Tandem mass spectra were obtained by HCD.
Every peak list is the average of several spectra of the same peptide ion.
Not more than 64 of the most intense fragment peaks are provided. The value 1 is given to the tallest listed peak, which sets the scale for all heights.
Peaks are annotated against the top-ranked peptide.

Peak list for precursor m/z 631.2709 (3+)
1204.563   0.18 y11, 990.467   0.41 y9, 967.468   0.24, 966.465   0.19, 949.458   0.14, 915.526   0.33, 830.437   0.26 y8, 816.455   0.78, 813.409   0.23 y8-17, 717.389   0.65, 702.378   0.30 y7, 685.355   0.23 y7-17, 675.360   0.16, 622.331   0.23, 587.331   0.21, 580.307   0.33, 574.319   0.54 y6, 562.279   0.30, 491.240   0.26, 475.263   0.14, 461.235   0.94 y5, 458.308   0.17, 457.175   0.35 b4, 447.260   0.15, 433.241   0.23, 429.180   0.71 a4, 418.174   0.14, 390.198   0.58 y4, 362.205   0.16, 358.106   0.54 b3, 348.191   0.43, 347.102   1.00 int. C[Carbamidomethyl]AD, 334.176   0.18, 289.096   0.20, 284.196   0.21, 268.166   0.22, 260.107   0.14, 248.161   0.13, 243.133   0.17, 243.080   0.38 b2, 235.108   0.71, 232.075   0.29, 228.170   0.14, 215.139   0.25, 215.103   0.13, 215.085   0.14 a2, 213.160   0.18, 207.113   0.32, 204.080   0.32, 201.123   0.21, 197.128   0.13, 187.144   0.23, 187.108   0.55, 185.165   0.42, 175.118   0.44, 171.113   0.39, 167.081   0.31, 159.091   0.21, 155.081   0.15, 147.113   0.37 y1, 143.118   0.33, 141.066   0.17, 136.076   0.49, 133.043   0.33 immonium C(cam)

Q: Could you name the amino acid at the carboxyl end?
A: K, that is, lysine.

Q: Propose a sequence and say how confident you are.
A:
#1 Q[Gln->pyro-Glu]MDVC[Carbamidomethyl]ADVC[Carbamidomethyl]QQIAGGEK - confident